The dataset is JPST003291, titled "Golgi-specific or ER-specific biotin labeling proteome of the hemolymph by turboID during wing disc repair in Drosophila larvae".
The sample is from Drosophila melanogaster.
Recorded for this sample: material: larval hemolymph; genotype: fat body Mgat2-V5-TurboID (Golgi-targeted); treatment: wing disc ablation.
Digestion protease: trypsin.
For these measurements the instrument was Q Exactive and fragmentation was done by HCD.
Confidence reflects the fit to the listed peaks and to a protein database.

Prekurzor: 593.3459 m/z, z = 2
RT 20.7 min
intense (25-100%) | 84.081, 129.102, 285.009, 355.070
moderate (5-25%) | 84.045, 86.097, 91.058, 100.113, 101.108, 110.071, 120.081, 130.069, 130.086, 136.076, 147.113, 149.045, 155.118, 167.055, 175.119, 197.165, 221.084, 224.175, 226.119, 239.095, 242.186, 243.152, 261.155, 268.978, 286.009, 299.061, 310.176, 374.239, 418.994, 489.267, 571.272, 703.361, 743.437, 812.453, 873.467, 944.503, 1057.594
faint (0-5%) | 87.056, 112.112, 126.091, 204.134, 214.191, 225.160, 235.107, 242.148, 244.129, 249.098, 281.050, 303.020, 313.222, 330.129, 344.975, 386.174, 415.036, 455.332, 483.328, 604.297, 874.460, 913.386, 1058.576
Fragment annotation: 147.113: y1 +K; 261.155: y2 +N; 374.239: y3 +I; 489.267: y4 +D; 604.297: y5 +D; 703.361: y6 +V; 873.467: y8 +GI; 944.503: y9 +A; 1057.594: y10 +I; 242.186: b2 +KI; 313.222: b3 +A; 483.328: b5 +GI; 812.453: b8 +VDD; 129.102: y1-H2O; 130.086: y1-NH3; 244.129: y2-NH3; 224.175: b2-H2O; 225.160: b2-NH3; 101.108: a1; 214.191: a2; 455.332: a5; 242.148: IAG internal; 330.129: VDD internal; 84.081: immonium K-NH3; 86.097: immonium L/I; 87.056: immonium N
Call: KIAGIVDDINK (confidence 99%)
Cleavages seen: 9 of 10
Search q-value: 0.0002
Order not fixed by the main ion series: G4-I5